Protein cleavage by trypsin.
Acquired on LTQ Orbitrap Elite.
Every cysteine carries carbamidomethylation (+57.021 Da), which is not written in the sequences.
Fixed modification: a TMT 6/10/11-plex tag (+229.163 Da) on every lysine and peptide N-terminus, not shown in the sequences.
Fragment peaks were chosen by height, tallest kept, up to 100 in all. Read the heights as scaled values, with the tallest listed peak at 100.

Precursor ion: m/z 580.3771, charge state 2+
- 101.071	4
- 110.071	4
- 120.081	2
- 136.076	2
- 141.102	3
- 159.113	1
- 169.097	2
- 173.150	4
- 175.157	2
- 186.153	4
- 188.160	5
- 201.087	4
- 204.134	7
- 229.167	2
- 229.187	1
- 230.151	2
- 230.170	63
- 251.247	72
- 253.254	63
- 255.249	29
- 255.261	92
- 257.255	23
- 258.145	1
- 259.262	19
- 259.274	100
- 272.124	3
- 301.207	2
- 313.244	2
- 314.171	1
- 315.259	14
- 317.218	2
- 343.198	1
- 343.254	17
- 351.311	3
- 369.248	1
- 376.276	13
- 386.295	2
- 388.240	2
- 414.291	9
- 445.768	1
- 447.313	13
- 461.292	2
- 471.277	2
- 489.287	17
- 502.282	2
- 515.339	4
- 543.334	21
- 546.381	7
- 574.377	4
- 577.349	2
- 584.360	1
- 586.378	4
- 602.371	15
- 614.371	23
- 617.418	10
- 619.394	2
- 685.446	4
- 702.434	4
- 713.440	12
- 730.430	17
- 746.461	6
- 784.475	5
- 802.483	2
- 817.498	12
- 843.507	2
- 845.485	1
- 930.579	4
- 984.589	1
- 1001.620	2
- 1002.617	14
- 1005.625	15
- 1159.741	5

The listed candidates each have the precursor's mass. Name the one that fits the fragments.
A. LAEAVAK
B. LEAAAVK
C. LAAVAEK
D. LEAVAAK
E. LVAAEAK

A
b and y ions with a match: 12 for A, 8 for B, 6 for C, 8 for D and 6 for E.

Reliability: high
What each peak is:
  376.276 y1
  447.313 y2
  546.381 y3
  617.418 y4
  746.461 y5
  817.498 y6
  343.254 b1
  414.291 b2
  543.334 b3
  614.371 b4
  713.440 b5
  784.475 b6
  315.259 a1
  386.295 a2
  515.339 a3
  586.378 a4
  685.446 a5
  1159.741 precursor
  272.124 int(AEA)
  230.170 cleaved tag